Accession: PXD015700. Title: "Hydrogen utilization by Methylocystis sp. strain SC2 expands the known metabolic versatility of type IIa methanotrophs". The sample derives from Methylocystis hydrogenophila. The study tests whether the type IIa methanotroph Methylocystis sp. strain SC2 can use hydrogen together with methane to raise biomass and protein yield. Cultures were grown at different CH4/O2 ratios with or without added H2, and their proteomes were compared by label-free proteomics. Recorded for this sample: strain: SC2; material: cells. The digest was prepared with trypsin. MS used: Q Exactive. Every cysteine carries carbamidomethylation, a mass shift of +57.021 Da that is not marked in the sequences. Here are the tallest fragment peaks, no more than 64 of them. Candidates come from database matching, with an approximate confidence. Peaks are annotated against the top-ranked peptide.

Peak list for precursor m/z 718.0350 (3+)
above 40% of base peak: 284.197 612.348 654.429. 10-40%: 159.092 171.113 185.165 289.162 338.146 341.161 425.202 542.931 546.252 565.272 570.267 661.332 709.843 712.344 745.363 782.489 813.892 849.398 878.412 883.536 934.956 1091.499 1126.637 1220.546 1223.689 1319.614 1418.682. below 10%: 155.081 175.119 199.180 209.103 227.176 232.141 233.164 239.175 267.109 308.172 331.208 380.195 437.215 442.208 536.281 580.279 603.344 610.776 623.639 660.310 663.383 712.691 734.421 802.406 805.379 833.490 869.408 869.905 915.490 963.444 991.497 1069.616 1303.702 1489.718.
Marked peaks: b2 (171.113), y1 (175.119), internal-IL-CO (199.180), internal-HA (209.103), internal-IL (227.176), internal-EH (267.109), b3 (284.197), y2 (289.162), internal-HAV (308.172), internal-EHA (338.146), internal-IEH (380.195), y6++ (425.202), internal-EHAV (437.215), y9++ (546.252), y4 (565.272), y10++ (610.776), y16+++ (623.639), y11++ (660.310), y17+++ (661.332), b6 (663.383), y12++ (709.843), y5 (712.344), b7 (734.421), y13++ (745.363), y14-NH3++ (805.379), y14++ (813.892), b8 (833.490), y6 (849.398), y15-H2O++ (869.408), y15-NH3++ (869.905), y15++ (878.412), y16++ (934.956), y7 (963.444), y17++ (991.497), y9 (1091.499), y10 (1220.546), b13 (1303.702), y11 (1319.614), y12 (1418.682), y13 (1489.718)
Proposed peptide: GILIEHAVVEGANHFFENR - 0.99
Molecular formula: C97H146N28O28
Monoisotopic mass: 2151.0861 Da
Backbone bonds with an ion: 15 of 18
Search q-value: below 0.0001
Protein: Alpha/beta fold hydrolase (EHO51_06750, A0A3G8M483)
Protein positions: 177-195
Measured neutral mass: 2151.083 Da
Order taken from the database: G1-I2, G11-A12, F16-E17
Another precursor seems to contribute: LVPGWTQPIIVGR, 2+, precursor 718.42. Ions: y2 (232.141), y3 (331.208), y6 (654.429), y7 (782.489), y8 (883.536), y9 (1069.616), y10 (1126.637), y11 (1223.689)